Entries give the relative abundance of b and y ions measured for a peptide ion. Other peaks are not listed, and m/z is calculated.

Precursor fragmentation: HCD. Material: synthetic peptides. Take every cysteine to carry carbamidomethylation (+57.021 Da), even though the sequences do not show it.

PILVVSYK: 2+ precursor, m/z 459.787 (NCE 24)
• m/z 147.113 (I=9) y1
• m/z 211.144 (I=43) b2
• m/z 310.176 (I=5) y2
• m/z 324.228 (I=13) b3
• m/z 397.208 (I=7) y3
• m/z 423.297 (I=5) b4
• m/z 496.277 (I=12) y4
• m/z 595.345 (I=23) y5
• m/z 609.397 (I=1) b6
• m/z 708.429 (I=100) y6
• m/z 821.513 (I=24) y7

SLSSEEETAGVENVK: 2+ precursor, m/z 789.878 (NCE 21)
• m/z 147.113 (I=30) y1
• m/z 201.123 (I=51) b2
• m/z 246.181 (I=11) y2
• m/z 288.155 (I=33) b3
• m/z 360.224 (I=23) y3
• m/z 489.267 (I=67) y4
• m/z 504.230 (I=14) b5
• m/z 588.335 (I=18) y5
• m/z 633.273 (I=24) b6
• m/z 645.357 (I=100) y6
• m/z 689.820 (I=61) y13^2+
• m/z 716.394 (I=54) y7
• m/z 762.315 (I=21) b7
• m/z 817.441 (I=71) y8
• m/z 863.363 (I=10) b8
• m/z 934.400 (I=16) b9
• m/z 946.484 (I=53) y9
• m/z 991.421 (I=10) b10
• m/z 1075.527 (I=69) y10
• m/z 1090.490 (I=17) b11
• m/z 1204.569 (I=22) y11
• m/z 1291.601 (I=27) y12
• m/z 1378.633 (I=41) y13
• m/z 1432.644 (I=14) b14

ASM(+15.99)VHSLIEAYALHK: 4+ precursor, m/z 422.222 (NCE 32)
• m/z 147.113 (I=26) y1
• m/z 159.076 (I=17) b2
• m/z 199.132 (I=2) y3^2+
• m/z 234.650 (I=6) y4^2+
• m/z 284.172 (I=100) y2
• m/z 315.139 (I=3) b6^2+
• m/z 316.182 (I=15) y5^2+
• m/z 351.700 (I=9) y6^2+
• m/z 371.681 (I=6) b7^2+
• m/z 397.256 (I=44) y3
• m/z 416.222 (I=3) y7^2+
• m/z 428.223 (I=4) b8^2+
• m/z 468.293 (I=94) y4
• m/z 472.764 (I=3) y8^2+
• m/z 492.745 (I=7) b9^2+
• m/z 542.239 (I=4) b5
• m/z 629.271 (I=8) b6
• m/z 631.356 (I=70) y5
• m/z 641.351 (I=7) y11^2+
• m/z 702.393 (I=62) y6
• m/z 742.355 (I=28) b7
• m/z 831.436 (I=44) y7
• m/z 855.439 (I=16) b8
• m/z 944.520 (I=6) y8
• m/z 984.482 (I=26) b9
• m/z 1055.519 (I=6) b10
• m/z 1144.636 (I=4) y10

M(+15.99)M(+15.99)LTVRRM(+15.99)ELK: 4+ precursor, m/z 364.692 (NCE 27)
• m/z 147.113 (I=20) y1
• m/z 260.197 (I=21) y2
• m/z 295.078 (I=4) b2
• m/z 316.520 (I=11) y7^3+
• m/z 350.203 (I=100) y8^3+
• m/z 387.897 (I=74) y9^3+
• m/z 389.239 (I=2) y3
• m/z 424.742 (I=6) y6^2+
• m/z 436.909 (I=12) y10^3+
• m/z 460.744 (I=11) b7^2+
• m/z 474.276 (I=3) y7^2+
• m/z 524.800 (I=16) y8^2+
• m/z 581.342 (I=4) y9^2+

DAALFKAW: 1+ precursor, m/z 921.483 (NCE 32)
• m/z 187.071 (I=16) b2
• m/z 205.097 (I=2) y1
• m/z 258.108 (I=100) b3
• m/z 276.134 (I=3) y2
• m/z 371.193 (I=55) b4
• m/z 404.229 (I=31) y3
• m/z 518.261 (I=17) b5
• m/z 551.298 (I=12) y4
• m/z 646.356 (I=3) b6
• m/z 664.382 (I=2) y5
• m/z 717.393 (I=40) b7
• m/z 735.419 (I=1) y6
• m/z 806.456 (I=2) y7

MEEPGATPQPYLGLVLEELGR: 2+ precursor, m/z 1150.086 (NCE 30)
• m/z 175.119 (I=4) y1
• m/z 232.140 (I=5) y2
• m/z 261.090 (I=12) b2
• m/z 390.133 (I=5) b3
• m/z 474.267 (I=8) y4
• m/z 603.310 (I=5) y5
• m/z 716.292 (I=22) b7
• m/z 716.394 (I=14) y6
• m/z 792.443 (I=19) y14^2+
• m/z 815.462 (I=5) y7
• m/z 842.967 (I=15) y15^2+
• m/z 955.523 (I=74) y18^2+
• m/z 985.568 (I=22) y9
• m/z 1098.652 (I=14) y10
• m/z 1261.715 (I=6) y11
• m/z 1358.768 (I=92) y12
• m/z 1583.879 (I=100) y14
• m/z 1684.927 (I=7) y15

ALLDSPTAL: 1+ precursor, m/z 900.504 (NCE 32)
• m/z 185.128 (I=25) b2
• m/z 203.139 (I=5) y2
• m/z 298.213 (I=19) b3
• m/z 304.187 (I=10) y3
• m/z 401.239 (I=100) y4
• m/z 413.239 (I=8) b4
• m/z 488.271 (I=15) y5
• m/z 500.271 (I=11) b5
• m/z 698.372 (I=7) b7
• m/z 769.409 (I=7) b8

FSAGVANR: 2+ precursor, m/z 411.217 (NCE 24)
• m/z 175.119 (I=21) y1
• m/z 235.108 (I=38) b2
• m/z 360.199 (I=32) y3
• m/z 516.289 (I=63) y5
• m/z 587.326 (I=100) y6
• m/z 674.358 (I=66) y7

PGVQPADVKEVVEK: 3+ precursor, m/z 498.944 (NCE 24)
• m/z 147.113 (I=12) y1
• m/z 155.081 (I=12) b2
• m/z 254.150 (I=8) b3
• m/z 276.155 (I=4) y2
• m/z 366.219 (I=6) y6^2+
• m/z 375.224 (I=2) y3
• m/z 382.208 (I=28) b4
• m/z 415.753 (I=100) y7^2+
• m/z 473.266 (I=3) y8^2+
• m/z 474.292 (I=3) y4
• m/z 479.261 (I=1) b5
• m/z 508.785 (I=2) y9^2+
• m/z 511.269 (I=4) b10^2+
• m/z 550.298 (I=2) b6
• m/z 557.311 (I=25) y10^2+
• m/z 560.803 (I=3) b11^2+
• m/z 603.335 (I=16) y5
• m/z 621.340 (I=7) y11^2+
• m/z 665.325 (I=41) b7
• m/z 670.875 (I=9) y12^2+
• m/z 674.859 (I=5) b13^2+
• m/z 699.385 (I=30) y13^2+
• m/z 731.430 (I=7) y6
• m/z 764.394 (I=5) b8
• m/z 945.525 (I=4) y8
• m/z 1113.615 (I=4) y10